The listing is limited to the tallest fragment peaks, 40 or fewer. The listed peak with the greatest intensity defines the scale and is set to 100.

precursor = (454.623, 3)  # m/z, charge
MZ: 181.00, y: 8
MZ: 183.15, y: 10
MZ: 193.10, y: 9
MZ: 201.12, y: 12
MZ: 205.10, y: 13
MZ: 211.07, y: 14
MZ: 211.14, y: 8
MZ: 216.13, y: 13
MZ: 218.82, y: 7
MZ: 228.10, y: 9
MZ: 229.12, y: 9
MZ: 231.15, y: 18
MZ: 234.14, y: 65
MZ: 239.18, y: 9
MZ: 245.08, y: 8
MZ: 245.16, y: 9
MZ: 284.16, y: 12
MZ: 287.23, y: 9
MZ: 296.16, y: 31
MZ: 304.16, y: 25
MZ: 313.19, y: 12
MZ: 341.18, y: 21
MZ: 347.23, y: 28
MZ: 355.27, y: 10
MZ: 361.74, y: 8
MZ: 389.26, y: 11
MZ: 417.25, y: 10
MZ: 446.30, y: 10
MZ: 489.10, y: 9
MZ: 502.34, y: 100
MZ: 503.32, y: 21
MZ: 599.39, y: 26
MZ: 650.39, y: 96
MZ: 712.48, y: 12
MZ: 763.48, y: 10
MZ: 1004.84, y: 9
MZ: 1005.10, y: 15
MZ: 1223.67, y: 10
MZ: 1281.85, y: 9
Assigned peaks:
* 234.14 = y2 +SK
* 347.23 = y3 +L
* 446.30 = y4 +V
* 503.32 = y5 +G
* 650.39 = y6 +F
* 763.48 = y7 +I
* 355.27 = b3 +KLL
* 502.34 = b4 +F
* 599.39 = b5 +P
* 712.48 = b6 +I
* 216.13 = y2-H2O
* 183.15 = int(PI-CO)
* 201.12 = int(LS)
* 205.10 = int(FG)
* 211.14 = int(PI)
* 304.16 = int(FGV)
* 417.25 = int(IFGV)
Putative peptide: KLLFPIFGVLSK
ID confidence: almost certain, 99%
Modified residues: none
Formula: C69H112N14O14
Theoretical neutral mass: 1360.8482 Da
Matched intensity: 65%
Backbone bonds with an ion: 8 of 11
Protein match: ADP-ribosylation factor guanine nucleotide-exchange factor SEC7 (SEC7, P11075)
Protein's organism: Saccharomyces cerevisiae
Stretches of unproven order: K1-L3, S11-K12

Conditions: Sample: Saccharomyces cerevisiae. The sample: material: affinity pull-down eluate. Enzyme used for proteolysis: trypsin. The mass spectrometer was Orbitrap Fusion Lumos. Multiply charged fragments may be listed at their singly charged m/z, since the data were charge-deconvoluted.